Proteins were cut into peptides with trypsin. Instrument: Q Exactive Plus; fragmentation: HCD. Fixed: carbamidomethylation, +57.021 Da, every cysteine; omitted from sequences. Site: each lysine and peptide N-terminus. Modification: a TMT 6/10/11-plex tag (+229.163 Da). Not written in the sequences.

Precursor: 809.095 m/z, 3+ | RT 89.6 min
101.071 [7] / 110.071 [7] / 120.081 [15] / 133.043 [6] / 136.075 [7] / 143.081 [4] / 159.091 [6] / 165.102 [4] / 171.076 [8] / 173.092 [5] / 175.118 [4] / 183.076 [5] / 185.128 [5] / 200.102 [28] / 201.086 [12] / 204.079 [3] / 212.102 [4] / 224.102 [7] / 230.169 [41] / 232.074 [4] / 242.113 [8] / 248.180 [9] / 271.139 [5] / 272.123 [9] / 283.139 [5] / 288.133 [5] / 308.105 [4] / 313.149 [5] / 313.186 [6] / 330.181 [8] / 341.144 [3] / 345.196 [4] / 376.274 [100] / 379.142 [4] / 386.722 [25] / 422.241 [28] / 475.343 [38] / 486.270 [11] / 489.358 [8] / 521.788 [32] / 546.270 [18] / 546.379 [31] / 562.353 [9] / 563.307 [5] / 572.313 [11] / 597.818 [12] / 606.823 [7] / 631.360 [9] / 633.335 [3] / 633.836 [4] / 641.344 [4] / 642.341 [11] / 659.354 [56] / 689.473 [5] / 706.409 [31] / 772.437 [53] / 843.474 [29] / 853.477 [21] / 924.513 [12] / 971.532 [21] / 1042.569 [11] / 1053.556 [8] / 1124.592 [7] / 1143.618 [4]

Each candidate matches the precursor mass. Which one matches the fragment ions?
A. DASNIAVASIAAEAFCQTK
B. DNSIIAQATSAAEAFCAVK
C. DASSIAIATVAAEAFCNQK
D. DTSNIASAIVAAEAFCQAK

B.

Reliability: 99%
Marked peaks: 101.071 is immonium Q, 120.081 is immonium F, 133.043 is immonium C(cam), 143.081 is int. AA, 173.092 is int. AT, 183.076 is int. AE-18, 185.128 is int. IA, 200.102 is int. AQ, 201.086 is int. AE, 204.079 is int. CA-28, 230.169 is tag ion, 232.074 is int. CA, 271.139 is int. AQA, 272.123 is int. AAE, 308.105 is int. FC, 313.186 is int. IAQ, 345.196 is b1, 376.274 is y1, 379.142 is int. AFC, 475.343 is y2, 546.270 is b3, 546.379 is y3, 631.360 is a4, 641.344 is b4-18, 659.354 is b4, 706.409 is y4, 772.437 is b5, 843.474 is b6, 853.477 is y5, 924.513 is y6, 971.532 is b7, 1042.569 is b8, 1053.556 is y7, 1124.592 is y8, 1143.618 is b9